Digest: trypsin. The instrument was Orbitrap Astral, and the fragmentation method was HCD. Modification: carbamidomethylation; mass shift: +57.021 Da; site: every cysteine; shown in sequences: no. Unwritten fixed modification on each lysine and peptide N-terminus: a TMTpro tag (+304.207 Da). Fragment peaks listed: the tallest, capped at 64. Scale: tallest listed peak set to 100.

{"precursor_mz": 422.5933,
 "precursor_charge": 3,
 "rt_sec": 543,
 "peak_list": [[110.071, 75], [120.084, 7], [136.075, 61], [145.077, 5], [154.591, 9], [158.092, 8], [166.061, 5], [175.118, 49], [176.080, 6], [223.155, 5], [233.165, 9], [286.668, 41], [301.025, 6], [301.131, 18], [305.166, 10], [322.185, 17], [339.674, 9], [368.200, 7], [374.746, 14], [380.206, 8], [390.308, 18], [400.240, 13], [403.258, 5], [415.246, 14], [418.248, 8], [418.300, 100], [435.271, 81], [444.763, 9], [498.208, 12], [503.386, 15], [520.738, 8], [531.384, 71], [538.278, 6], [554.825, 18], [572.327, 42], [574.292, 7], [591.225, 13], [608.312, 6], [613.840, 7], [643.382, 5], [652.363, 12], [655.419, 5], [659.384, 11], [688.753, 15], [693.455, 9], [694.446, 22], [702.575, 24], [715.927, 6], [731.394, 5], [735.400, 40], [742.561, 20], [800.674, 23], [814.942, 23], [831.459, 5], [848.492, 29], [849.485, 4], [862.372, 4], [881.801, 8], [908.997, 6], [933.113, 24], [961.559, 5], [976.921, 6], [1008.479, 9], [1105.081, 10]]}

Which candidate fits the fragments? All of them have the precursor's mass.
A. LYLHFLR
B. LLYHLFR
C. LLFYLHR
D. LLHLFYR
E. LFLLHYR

B
Match counts for b and y ions: 7 for A, 11 for B, 6 for C, 6 for D and 3 for E.

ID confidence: 0.99
Peak labels:
Imm-H	110.071
Imm-F	120.084
Imm-Y	136.075
y1-17	158.092
y1	175.118
y4^2	286.668
int. YH	301.131
y2-17	305.166
y2	322.185
y5^2	368.200
a1	390.308
y3-17	418.248
b1	418.300
y3	435.271
a2	503.386
b2	531.384
y4	572.327
b3	694.446
y5	735.400
y6-17	831.459
y6	848.492